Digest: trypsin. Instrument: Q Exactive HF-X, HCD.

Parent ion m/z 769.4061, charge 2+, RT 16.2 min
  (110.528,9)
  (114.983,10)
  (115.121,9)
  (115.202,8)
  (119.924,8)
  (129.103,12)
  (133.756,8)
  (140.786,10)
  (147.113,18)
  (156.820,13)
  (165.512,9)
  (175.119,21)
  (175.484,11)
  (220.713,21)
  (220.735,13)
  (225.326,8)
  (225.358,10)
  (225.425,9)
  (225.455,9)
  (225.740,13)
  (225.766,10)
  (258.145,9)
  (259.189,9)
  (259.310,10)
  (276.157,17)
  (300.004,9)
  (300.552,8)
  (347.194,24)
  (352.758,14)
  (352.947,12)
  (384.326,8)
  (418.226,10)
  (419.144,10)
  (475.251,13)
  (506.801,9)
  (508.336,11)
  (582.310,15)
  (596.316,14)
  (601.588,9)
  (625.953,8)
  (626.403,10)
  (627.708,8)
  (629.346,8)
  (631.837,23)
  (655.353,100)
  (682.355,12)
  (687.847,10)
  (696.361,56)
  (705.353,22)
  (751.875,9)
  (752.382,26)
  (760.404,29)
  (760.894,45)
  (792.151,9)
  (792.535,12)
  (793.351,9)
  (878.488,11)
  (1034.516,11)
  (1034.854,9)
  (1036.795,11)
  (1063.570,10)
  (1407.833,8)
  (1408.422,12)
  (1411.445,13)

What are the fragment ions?
  655.353 y12++
  696.361 b13++
  760.894 prec-NH3++
  760.404 prec-H2O++
  347.194 y3
  631.837 b12++
  147.113 y1
  276.157 y2
  596.316 b11++
  475.251 y5
  129.103 y1-H2O
  878.488 b7
  687.847 b13-NH3++
  1063.570 b9
  258.145 y2-H2O

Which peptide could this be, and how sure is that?
IDVHRKENAGAAEK 0.99